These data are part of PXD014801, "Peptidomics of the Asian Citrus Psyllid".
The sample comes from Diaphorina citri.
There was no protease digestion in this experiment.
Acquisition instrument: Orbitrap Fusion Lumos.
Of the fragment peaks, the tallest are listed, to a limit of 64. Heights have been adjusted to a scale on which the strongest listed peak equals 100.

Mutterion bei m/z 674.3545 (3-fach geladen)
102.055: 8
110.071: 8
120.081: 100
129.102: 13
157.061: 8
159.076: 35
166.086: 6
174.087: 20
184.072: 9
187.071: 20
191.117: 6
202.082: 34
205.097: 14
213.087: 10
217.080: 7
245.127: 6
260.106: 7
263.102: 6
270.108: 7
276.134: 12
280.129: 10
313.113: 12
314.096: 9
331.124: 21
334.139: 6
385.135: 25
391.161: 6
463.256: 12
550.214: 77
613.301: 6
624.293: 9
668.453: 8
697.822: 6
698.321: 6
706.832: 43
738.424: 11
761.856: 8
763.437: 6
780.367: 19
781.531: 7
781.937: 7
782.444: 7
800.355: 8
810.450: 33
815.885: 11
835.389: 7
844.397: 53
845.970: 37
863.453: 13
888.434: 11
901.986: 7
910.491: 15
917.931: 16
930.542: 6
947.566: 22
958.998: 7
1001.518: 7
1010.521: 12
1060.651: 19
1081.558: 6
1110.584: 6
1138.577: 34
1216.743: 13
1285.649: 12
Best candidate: NSEAGSGAMGVLGKAKGLLNF (confidence 99%)
Modified residues: none; Calculated mass: 2020.0412 Da; Precursor error: +0.3 ppm; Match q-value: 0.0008; From protein: Uncharacterized protein LOC103507921 isoform X2 (LOC103507921, A0A3Q0IVQ9); Taxon: Diaphorina citri; Measured neutral mass: 2020.042 Da; Residues the ladder does not order: N1-S2, G7-M9, G10-V11, G13-L19
Assigned peaks: E immonium at 102.055 | F immonium at 120.081 | y1 at 166.086 | a2 at 174.087 | b2-H2O at 184.072 | b2 at 202.082 | int SE at 217.080 | int GAM at 260.106 | y2-NH3 at 263.102 | y2 at 280.129 | b3-H2O at 313.113 | b3-NH3 at 314.096 | b3 at 331.124 | b4-NH3 at 385.135 | y15 2+ at 738.424 | y16 2+ at 781.937 | y16 2+ 13C at 782.444 | y17 2+ at 810.450 | y18 2+ at 845.970 | y19 2+ at 910.491 | y9-NH3 at 930.542 | y9 at 947.566 | y10 at 1060.651 | y12 at 1216.743
Another precursor seems to contribute: DAFGAFPPRFDLHPDGDF [z=3] - b2 at 187.071 | b3 at 334.139 | b4 at 391.161 | y5 at 550.214 | y7 at 800.355